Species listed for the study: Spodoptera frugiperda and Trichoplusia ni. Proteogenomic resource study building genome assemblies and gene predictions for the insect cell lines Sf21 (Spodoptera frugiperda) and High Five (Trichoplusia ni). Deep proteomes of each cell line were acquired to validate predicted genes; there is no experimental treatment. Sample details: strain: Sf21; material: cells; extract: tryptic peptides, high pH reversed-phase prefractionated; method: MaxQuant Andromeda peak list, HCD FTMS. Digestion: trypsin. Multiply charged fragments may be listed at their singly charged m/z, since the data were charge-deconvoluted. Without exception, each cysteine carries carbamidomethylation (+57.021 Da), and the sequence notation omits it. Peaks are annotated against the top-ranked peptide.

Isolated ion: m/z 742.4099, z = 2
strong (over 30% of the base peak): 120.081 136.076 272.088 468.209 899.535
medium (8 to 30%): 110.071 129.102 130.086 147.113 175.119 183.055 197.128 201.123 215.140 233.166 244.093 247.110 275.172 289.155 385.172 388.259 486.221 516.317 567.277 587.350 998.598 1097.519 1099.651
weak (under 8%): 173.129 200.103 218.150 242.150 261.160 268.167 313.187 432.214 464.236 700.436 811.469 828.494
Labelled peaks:
y1 +K: 147.113
y2 +A: 218.150
y3 +G: 275.172
y4 +L: 388.259
y6 +GA: 516.317
y7 +A: 587.350
y8 +L: 700.436
y9 +Q: 828.494
y10 +A: 899.535
y11 +V: 998.598
y12 +T: 1099.651
b3 +[Formyl]-GDA: 272.088
b4 +L: 385.172
b5 +T: 486.221
y1-H2O: 129.102
y1-NH3: 130.086
y2-NH3: 201.123
y9-NH3: 811.469
b5-H2O: 468.209
b6-H2O: 567.277
a3: 244.093
int LT-H2O: 197.128
int AQ: 200.103
int LT: 215.140
int QL: 242.150
int AQL: 313.187
Proposed peptide: [Formyl]-GDALTVAQLAGALGAK (85%)
Backbone bonds with an ion: 12 of 15
Source protein: Cyclic pyranopterin monophosphate synthase-like (LOC126912955, A0A9R0F742)
Location: 38-53
Residues the ladder does not order: G1-A3, G11-A12